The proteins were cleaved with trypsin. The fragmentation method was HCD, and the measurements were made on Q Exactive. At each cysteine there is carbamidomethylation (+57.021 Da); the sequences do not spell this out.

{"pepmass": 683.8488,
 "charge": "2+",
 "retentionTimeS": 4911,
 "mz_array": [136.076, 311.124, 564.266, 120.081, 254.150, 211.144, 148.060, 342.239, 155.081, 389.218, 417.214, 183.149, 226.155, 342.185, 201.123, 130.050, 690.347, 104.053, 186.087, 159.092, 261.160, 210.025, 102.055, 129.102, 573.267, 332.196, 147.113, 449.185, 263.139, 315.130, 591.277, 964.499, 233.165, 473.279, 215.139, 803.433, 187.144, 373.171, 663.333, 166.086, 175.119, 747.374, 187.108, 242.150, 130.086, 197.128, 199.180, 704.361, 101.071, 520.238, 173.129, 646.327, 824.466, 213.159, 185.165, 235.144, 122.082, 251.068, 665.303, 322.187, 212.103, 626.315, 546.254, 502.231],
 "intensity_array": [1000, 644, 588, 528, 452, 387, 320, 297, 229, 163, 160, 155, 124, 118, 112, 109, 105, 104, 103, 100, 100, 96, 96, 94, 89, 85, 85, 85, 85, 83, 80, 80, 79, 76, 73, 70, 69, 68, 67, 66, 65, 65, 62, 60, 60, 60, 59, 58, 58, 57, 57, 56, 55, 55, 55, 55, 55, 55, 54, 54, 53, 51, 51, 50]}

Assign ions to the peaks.
148.060  y1
311.124  y2
564.266  y5
663.333  y6
201.123  b2
373.171  b4
704.361  b7
803.433  b8
130.050  y1-18
546.254  y5-18
173.129  a2
155.081  internal PG
197.128  internal VP
233.165  internal LF-28
235.144  internal VY-28
254.150  internal VPG
261.160  internal LF
263.139  internal VY
332.196  internal LFA
417.214  internal PGVY
102.055  Imm-E
120.081  Imm-F
136.076  Imm-Y

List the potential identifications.
#1 LSGDLFAVPGVYE (confidence 0.98)